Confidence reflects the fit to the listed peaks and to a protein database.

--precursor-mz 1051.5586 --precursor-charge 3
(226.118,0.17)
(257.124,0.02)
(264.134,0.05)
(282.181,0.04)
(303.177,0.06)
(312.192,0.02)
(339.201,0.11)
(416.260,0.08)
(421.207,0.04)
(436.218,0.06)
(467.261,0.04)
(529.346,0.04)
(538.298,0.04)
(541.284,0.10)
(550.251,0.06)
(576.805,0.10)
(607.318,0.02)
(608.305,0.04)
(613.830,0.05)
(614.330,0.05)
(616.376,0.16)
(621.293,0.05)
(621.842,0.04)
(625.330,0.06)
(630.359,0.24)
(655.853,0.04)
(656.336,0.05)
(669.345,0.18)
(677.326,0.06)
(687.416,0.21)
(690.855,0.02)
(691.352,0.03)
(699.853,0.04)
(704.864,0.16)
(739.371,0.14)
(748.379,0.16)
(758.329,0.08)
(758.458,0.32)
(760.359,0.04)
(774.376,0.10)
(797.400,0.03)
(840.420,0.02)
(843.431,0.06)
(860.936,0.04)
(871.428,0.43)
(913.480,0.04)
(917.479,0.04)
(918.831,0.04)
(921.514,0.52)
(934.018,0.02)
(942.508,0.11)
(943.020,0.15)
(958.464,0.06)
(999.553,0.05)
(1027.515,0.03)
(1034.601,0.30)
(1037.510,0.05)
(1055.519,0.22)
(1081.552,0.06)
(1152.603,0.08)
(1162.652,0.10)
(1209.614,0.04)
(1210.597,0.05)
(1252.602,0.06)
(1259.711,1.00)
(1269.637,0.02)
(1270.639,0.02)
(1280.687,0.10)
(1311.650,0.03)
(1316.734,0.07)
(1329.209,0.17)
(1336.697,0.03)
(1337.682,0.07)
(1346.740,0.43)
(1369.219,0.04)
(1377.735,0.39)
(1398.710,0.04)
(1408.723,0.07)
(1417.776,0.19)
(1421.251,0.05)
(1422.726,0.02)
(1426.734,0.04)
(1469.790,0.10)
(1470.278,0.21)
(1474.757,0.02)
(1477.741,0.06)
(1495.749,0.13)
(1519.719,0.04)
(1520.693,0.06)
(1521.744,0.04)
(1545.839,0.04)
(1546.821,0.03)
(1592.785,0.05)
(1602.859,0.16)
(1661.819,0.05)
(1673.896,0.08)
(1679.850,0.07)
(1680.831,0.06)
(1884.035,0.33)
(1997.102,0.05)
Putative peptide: TLPSPPPEEAHLPLAGQASPQLYAASLLQR
P(correct): 99%
Chemical formula: C142H226N38O43 | Monoisotopic mass: 3151.6666 Da | Backbone bonds with an ion: 22 of 29 | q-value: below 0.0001 | Precursor neutral mass: 3151.654 Da
Assignments: PQ internal 226.118, AGQ internal 257.124, PLA internal 282.181, y2 303.177, b3 312.192, PQL internal 339.201, y3 416.260, PPPE internal 421.207, PLAGQ internal 467.261, y4 529.346, PLAGQA internal 538.298, PPPEE internal 550.251, y5 616.376, y11-NH3++ 621.842, y11++ 630.359, PEEAHL internal 677.326, y6 687.416, y7 758.458, y8 921.514, y18-NH3++ 934.018, y18++ 942.508, y9 1034.601, y10 1162.652, y11 1259.711, b12 1269.637, b12 iso1 1270.639, y24++ 1280.687, y25++ 1329.209, y12 1346.740, b27++ 1369.219, y26++ 1377.735, y13 1417.776, y27++ 1421.251, y28++ 1469.790, y14 1545.839, y15 1602.859, y16 1673.896, y18 1884.035, y19 1997.102

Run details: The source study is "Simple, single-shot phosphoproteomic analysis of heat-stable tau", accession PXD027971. The study's record names Macaca mulatta and Rattus norvegicus. Experimental condition: material: dorsolateral prefrontal cortex; time: 25.3 years of age; age group: aged; extract: heat-stable fraction, total lysate (unenriched). Digested with trypsin. Run on Q Exactive.